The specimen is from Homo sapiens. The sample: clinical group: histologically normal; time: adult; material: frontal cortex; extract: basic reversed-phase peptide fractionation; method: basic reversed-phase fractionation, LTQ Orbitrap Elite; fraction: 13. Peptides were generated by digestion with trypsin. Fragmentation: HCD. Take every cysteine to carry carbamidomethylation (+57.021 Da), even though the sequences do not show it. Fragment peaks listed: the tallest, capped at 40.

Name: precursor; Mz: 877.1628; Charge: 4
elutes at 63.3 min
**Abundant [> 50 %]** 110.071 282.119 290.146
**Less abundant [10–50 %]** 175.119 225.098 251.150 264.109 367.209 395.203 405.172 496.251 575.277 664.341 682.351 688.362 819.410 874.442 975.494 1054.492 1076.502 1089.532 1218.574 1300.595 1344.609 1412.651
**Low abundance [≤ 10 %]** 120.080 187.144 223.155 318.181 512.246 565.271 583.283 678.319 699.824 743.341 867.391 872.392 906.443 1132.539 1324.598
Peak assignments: 110.07 immonium H, 120.08 immonium F, 175.12 y(1), 223.16 int HL-CO, 225.10 int HS, 251.15 int HL, 264.11 b(3)-H2O, 282.12 b(3), 290.15 y(2), 367.21 a(4), 395.20 b(4), 405.17 y(3), 496.25 b(5), 565.27 b(6)-H2O, 575.28 y(5), 583.28 b(6), 664.34 b(7)-H2O, 678.32 y(11)++, 682.35 b(7), 688.36 y(6), 699.82 b(13)++, 743.34 b(14)++, 819.41 b(8), 867.39 y(22)+++, 872.39 y(15)-NH3++, 874.44 y(7), 906.44 b(9), 975.49 y(8), 1054.49 y(18)++, 1089.53 y(9), 1132.54 b(11), 1218.57 y(10), 1300.60 y(22)++, 1412.65 y(12)
Matches:
  SGHLTSVHSPEEHSFINSFGHENTWIGLN(deam)DR | confident
Formula: C153H221N45O51; Monoisotopic mass: 3504.6083 Da; Matched intensity: 93%; Protein: Neurocan core protein (NCAN, O14594); Position in protein: 1120-1150; Organism: Homo sapiens; Observed mass: 3504.622 Da; Order not fixed by the main ion series: S1-H3, P10-E11, E12-H13, F15-F19, G27-L28